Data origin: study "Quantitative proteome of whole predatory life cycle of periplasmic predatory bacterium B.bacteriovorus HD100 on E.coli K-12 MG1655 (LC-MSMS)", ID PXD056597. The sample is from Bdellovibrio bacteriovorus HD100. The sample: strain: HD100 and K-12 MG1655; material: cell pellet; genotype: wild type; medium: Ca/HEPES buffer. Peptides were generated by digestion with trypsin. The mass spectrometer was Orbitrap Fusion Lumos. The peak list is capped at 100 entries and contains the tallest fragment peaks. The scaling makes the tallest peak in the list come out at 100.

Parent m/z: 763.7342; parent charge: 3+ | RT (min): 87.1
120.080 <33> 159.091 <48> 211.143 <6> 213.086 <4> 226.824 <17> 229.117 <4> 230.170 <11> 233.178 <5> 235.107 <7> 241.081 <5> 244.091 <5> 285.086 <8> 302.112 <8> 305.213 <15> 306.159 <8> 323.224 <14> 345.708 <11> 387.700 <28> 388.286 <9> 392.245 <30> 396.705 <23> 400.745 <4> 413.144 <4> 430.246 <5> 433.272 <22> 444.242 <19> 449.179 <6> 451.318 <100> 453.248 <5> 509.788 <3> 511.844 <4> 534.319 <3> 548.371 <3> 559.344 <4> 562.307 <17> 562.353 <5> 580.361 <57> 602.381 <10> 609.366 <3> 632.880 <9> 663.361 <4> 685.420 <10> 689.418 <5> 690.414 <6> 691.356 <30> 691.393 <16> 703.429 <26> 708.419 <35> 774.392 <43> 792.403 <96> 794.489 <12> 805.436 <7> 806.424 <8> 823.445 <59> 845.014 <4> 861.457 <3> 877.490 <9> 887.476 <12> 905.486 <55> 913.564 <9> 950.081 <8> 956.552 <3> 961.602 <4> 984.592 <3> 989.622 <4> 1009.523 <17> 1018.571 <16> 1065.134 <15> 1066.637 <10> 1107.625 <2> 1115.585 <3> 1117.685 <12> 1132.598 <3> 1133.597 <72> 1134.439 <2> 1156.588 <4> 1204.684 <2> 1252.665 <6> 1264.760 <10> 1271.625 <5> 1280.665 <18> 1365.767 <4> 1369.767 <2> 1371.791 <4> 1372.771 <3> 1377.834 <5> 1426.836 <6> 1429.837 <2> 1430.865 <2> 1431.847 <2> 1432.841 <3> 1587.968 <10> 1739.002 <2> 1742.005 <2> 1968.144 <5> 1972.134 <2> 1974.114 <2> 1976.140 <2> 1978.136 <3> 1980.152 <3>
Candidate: (tmtpro)-QEETILDFWDQEK(tmtpro) (prob. 0.99)
Elemental formula: C91[13C]14H159N19[15N]4O33; Bonds covered: 11 of 12; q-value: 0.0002; Protein match: Isoleucine--tRNA ligase (ileS, Q6MKX0); Protein's organism: Bdellovibrio bacteriovorus
Peak assignments: y1 451.318, y2 580.361, y3 708.419, y4 823.445, y5 1009.523, y6 1156.588, y7 1271.625, b1 433.272, b3 691.356, b4 792.403, b5 905.486, b6 1018.571, b7 1133.597, b8 1280.665, y2-H2O 562.353, y3-H2O 690.414, y3-NH3 691.393, y3-H2O++ 345.708, y4-H2O 805.436, y4-NH3 806.424, b4-H2O 774.392, b5-H2O 887.476, b7-H2O 1115.585, a2 534.319, a3 663.361, a5 877.490, a8 1252.665, LD internal 229.117, DQ internal 244.091, WD internal 302.112, DFW internal 449.179, Imm-F 120.080, Imm-W 159.091, tag ion 305.213